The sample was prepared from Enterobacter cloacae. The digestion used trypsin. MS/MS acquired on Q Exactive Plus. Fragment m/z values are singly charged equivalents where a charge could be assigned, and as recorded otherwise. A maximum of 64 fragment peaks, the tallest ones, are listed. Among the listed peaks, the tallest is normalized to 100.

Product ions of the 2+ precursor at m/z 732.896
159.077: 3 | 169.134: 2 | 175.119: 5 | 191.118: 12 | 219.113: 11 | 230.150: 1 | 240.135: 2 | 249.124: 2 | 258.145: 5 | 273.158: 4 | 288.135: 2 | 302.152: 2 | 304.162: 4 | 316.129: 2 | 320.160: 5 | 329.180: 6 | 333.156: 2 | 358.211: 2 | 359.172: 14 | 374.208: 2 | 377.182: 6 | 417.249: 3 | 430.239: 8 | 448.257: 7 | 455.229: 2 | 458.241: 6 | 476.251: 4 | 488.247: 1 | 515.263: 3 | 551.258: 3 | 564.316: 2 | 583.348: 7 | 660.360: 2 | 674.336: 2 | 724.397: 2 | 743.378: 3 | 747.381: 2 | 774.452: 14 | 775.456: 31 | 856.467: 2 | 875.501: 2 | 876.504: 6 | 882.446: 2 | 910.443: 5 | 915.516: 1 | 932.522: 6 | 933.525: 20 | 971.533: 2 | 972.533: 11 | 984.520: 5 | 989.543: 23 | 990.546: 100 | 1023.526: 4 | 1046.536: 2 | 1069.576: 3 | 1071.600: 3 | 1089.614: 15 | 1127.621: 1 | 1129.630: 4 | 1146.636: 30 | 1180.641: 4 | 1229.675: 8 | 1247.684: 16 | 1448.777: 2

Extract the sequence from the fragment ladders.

The precursor's neutral mass is 1463.777 Da, given m/z 732.896 and charge 2+.

y-ion ladder, read starting at the C-terminus, from H2O plus a proton (19.018):
y1 175.119: +156.101 = R
y2 304.162: +129.043 = E
y3 417.249: +113.087 = L/I
y4 564.316: +147.067 = F
y6 774.452: +210.136 = maybe L/I + P; order not shown
y7 875.501: +101.049 = T
y8 932.522: +57.021 = G
y9 989.543: +57.021 = G
From the last y ion to the whole peptide (MH+): 475.24 = an unread stretch

b series | from N-terminus | start H+ (1.007):
b2 219.113: +218.106 = maybe A + F; order not shown
b3 320.160: +101.047 = T
b4 377.182: +57.022 = G
b5 476.251: +99.069 = V

Reading, N- to C-terminus: <218.106>TGVGGT<210.136>FLER (unresolved stretches are given as masses). Read L as L or I.

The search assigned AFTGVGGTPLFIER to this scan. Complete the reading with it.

The gap of 218.106 is AF, calculated 218.106.
The gap of 210.136 is PL, calculated 210.137.
The whole peptide comes to 1463.777 Da, against 1463.777 measured.

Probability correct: 99%
Matched peaks:
175.12: y(1)
304.16: y(2)
417.25: y(3)
564.32: y(4)
774.45: y(6)
875.50: y(7)
932.52: y(8)
989.54: y(9)
219.11: b(2)
320.16: b(3)
377.18: b(4)
476.25: b(5)
971.53: y(9)-H2O
1127.62: y(11)-H2O
302.15: b(3)-H2O
359.17: b(4)-H2O
458.24: b(5)-H2O
515.26: b(6)-H2O
191.12: a(2)
448.26: a(5)
240.14: int(TGV-H2O)
258.15: int(TGV)
358.21: int(PLF)